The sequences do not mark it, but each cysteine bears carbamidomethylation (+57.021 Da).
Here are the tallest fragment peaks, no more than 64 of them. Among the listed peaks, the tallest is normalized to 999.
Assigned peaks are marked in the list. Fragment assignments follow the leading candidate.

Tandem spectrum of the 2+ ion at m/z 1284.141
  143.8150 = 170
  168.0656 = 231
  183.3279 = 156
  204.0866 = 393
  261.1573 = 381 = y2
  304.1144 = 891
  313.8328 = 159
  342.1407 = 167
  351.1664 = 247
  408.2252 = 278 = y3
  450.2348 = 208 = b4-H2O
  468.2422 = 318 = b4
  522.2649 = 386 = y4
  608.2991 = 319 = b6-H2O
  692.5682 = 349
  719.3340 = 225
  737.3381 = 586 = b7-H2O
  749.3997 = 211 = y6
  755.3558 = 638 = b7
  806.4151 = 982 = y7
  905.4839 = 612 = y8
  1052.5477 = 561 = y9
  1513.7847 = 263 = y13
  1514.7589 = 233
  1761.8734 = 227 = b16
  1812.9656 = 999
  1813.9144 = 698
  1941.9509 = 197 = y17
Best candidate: (pyro)-QKVEGTEPTTSFNLFVGNLNFNK - 0.99
PTMs: cyclisation to pyroglutamate on the N-terminus | Elemental formula: C116H175N29O37 | Explained intensity: 56% | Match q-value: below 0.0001 | Protein match: Nucleolin (NCL, E1B8K6) | Location: 306-328 | Residues the ladder does not order: Q1-E4, G5-T6, P8-T10, S11-L14, N18-L19, N22-K23

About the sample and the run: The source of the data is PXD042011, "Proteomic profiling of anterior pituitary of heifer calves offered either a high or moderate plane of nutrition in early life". The sample analysed here came from Bos taurus. Recorded for this sample: material: anterior pituitary; time: 21 weeks of age. Enzymatic digestion was performed using trypsin. Spectra from Q Exactive HF, fragmentation method HCD.